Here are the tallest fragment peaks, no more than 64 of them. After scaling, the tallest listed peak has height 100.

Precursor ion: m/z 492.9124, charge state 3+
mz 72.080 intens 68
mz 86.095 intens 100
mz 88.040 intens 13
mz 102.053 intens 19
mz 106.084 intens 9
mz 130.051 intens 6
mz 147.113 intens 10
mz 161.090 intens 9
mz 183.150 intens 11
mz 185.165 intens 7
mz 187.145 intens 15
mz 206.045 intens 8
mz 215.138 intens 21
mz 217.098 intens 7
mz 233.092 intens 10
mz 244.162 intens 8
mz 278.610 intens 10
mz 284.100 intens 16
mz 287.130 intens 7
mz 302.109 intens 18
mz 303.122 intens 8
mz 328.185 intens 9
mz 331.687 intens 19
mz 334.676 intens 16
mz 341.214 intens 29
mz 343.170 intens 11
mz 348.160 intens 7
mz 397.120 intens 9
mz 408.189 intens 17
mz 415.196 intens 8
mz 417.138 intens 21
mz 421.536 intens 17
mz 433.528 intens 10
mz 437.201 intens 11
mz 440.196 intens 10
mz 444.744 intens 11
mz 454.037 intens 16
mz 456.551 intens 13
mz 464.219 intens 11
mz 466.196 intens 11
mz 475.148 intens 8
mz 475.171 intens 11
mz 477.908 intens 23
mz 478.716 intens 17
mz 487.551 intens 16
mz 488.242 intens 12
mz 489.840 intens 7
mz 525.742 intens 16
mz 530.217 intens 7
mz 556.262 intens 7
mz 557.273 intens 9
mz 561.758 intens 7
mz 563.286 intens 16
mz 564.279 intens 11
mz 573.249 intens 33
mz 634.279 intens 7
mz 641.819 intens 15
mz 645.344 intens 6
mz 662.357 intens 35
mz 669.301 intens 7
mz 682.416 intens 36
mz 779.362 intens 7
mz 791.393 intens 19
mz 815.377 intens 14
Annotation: imm V 72.080, imm L/I 86.095, imm D 88.040, y1 147.113, a2 187.145, b2 215.138, internal EVV 328.185, y11+++ 421.536, y4 464.219, y5 563.286, b5 573.249, y6 662.357, b6-NH3 669.301, y7 791.393, b7 815.377
Proposed sequence: TLDNELEVVEGMK (99%)
Elemental formula: C62H105N15O24S
Monoisotopic mass: 1475.7178 Da
Error: -1.6 ppm
Share of listed intensity explained: 40%
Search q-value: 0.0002
Observed mass: 1475.715 Da
Stretches of unproven order: T1-L2, D3-E5, E10-M12

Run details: The sample derives from Morus alba. Experimental condition: material: suspension culture cells; extract: total protein, phenol extraction, tryptic digest; time: 72 h. Digested with trypsin. Tandem mass spectra were obtained on 6550 iFunnel Q-TOF LC/MS by means of CID fragmentation.